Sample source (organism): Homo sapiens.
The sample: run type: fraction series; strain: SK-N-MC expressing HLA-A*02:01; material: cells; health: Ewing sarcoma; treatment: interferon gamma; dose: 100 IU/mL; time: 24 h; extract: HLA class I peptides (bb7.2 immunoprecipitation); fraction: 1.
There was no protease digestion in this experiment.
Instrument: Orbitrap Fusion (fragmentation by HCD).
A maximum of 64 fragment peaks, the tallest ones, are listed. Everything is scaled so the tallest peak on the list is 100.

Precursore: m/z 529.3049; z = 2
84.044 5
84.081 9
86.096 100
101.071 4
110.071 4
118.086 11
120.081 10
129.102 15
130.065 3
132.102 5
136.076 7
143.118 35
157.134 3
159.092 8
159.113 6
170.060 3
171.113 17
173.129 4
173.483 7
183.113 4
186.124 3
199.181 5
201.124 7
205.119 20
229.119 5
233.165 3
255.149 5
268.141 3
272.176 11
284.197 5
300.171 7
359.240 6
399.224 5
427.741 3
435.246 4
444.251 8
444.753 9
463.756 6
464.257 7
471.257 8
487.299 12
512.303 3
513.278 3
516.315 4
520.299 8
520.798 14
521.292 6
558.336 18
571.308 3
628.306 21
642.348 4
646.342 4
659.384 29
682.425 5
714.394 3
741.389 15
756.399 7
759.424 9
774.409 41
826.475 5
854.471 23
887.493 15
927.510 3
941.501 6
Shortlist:
1. GLLDTAQRAL (99%)
Mods: none; Formula: C45H80N14O15; Monoisotopic mass: 1056.5928 Da; Error: +2.4 ppm; Explained intensity: 55%; Neutral mass: 1056.595 Da
Fragment matches:
84.044 5 [imm. Q-NH3]
84.081 9 [?]
86.096 100 [imm. L/I]
101.071 4 [imm. Q]
110.071 4 [?]
118.086 11 [?]
120.081 10 [?]
129.102 15 [?]
130.065 3 [?]
132.102 5 [y1]
136.076 7 [?]
143.118 35 [a2]
157.134 3 [?]
159.092 8 [?]
159.113 6 [?]
170.060 3 [?]
171.113 17 [b2]
173.129 4 [?]
173.483 7 [?]
183.113 4 [?]
186.124 3 [?]
199.181 5 [?]
201.124 7 [int LD-CO]
205.119 20 [?]
229.119 5 [int LD]
233.165 3 [?]
255.149 5 [?]
268.141 3 [?]
272.176 11 [?]
284.197 5 [b3]
300.171 7 [?]
359.240 6 [y3]
399.224 5 [b4]
427.741 3 [?]
435.246 4 [y8-H2O 2+]
444.251 8 [y8 2+]
444.753 9 [y8 2+ 13C]
463.756 6 [b9 2+]
464.257 7 [b9 2+ 13C]
471.257 8 [?]
487.299 12 [y4]
512.303 3 [?]
513.278 3 [?]
516.315 4 [?]
520.299 8 [p-H2O 2+]
520.798 14 [?]
521.292 6 [?]
558.336 18 [y5]
571.308 3 [b6]
628.306 21 [?]
642.348 4 [?]
646.342 4 [?]
659.384 29 [y6]
682.425 5 [?]
714.394 3 [?]
741.389 15 [?]
756.399 7 [y7-H2O]
759.424 9 [?]
774.409 41 [y7]
826.475 5 [?]
854.471 23 [?]
887.493 15 [y8]
927.510 3 [?]
941.501 6 [?]